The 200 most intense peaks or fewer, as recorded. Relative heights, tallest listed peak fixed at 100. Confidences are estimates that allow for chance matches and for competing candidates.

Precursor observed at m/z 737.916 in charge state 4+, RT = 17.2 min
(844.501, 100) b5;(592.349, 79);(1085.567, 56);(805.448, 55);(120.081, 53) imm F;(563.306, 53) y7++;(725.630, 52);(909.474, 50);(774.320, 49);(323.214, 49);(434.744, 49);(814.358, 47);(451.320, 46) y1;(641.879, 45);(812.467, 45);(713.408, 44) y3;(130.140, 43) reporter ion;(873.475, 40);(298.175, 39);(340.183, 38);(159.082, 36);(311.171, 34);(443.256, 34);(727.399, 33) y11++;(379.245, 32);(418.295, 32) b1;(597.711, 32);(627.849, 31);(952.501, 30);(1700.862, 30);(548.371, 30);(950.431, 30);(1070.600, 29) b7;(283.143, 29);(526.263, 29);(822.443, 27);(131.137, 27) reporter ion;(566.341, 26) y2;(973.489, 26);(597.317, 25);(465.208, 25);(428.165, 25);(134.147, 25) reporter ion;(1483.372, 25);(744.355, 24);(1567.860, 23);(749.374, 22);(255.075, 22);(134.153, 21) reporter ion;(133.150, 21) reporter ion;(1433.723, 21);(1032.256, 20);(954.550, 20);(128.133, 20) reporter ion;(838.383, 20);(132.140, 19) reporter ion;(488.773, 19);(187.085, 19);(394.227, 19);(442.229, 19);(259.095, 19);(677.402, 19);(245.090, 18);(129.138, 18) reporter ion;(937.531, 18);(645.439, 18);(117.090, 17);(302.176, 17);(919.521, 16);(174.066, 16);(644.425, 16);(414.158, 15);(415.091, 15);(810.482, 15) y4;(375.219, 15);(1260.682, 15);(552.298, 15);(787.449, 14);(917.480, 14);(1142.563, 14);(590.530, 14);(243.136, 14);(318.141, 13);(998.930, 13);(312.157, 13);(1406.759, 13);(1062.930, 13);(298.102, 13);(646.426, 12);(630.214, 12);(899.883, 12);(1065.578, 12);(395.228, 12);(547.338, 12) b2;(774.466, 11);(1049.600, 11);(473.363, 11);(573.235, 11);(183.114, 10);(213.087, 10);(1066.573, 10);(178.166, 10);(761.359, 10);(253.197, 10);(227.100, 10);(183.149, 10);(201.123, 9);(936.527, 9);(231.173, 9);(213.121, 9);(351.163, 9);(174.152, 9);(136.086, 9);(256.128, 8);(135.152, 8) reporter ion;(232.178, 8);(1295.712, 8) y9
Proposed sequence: (+304.21)-IEPLSPELVAAASAVADSLPFDK(+304.21)
Conf.: fairly high
Formula: C122[13C]14H220N26[15N]4O41
Theoretical neutral mass: 2947.6403 Da
Bonds covered: 11 of 22
Taxon: Homo sapiens
Measured neutral mass: 2947.635 Da
Residues the ladder does not order: P3-S5, P6-E7, L8-A12, S13-A14, V15-A16, D17-L19
Further peaks fit a co-eluting peptide: (+304.21)-IEEFLEEVLC(+57.02)PPK(+304.21)/3 at m/z 737.74, with y2 = 548.371 | y4 = 805.448 | b5 = 936.527 | b6 = 1065.578 | b9 = 1406.759

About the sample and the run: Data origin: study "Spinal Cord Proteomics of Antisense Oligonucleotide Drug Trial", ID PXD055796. The sample was taken from Homo sapiens. The enzyme used for digestion was trypsin. Instrument: Orbitrap Astral; fragmentation: HCD.